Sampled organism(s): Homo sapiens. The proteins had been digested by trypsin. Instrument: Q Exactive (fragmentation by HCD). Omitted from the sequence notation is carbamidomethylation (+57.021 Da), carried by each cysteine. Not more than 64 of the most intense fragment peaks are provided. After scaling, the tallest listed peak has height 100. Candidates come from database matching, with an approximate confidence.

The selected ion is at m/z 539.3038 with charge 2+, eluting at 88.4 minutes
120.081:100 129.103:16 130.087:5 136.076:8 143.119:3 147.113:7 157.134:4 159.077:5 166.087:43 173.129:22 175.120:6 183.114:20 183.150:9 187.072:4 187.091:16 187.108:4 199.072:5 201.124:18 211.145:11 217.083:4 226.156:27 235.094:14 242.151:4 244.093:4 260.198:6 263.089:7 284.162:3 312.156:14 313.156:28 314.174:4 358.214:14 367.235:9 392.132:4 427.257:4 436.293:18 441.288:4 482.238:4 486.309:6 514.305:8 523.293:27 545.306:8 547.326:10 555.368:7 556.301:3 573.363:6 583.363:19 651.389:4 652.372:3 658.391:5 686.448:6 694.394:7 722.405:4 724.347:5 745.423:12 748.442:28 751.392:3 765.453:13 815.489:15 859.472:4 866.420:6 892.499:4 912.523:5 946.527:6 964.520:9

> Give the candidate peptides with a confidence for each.
LSEPKPIFF
Confidence: almost certain, 99%

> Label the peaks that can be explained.
120.081,imm(F)
166.087,y(1)
173.129,a(2)
183.114,b(2)-H2O
183.150,int(PI-CO)
199.072,int(SE-H2O)
201.124,b(2)
211.145,int(PI)
217.083,int(SE)
226.156,int(PK)
312.156,b(3)-H2O
313.156,y(2)
358.214,int(PIF)
436.293,int(PKPI)
486.309,int(KPIF)
523.293,y(4)
583.363,int(PKPIF)
651.389,y(5)
652.372,b(6)
748.442,y(6)
765.453,b(7)
859.472,y(7)-H2O
912.523,b(8)
964.520,y(8)

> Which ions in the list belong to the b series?
b2, b6, b7 and b8.

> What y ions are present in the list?
y1, y2, y4, y5, y6 and y8.

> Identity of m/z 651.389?
The ion at m/z 651.389 is y(5), corresponding to the last 5 residues (KPIFF), charge 1+.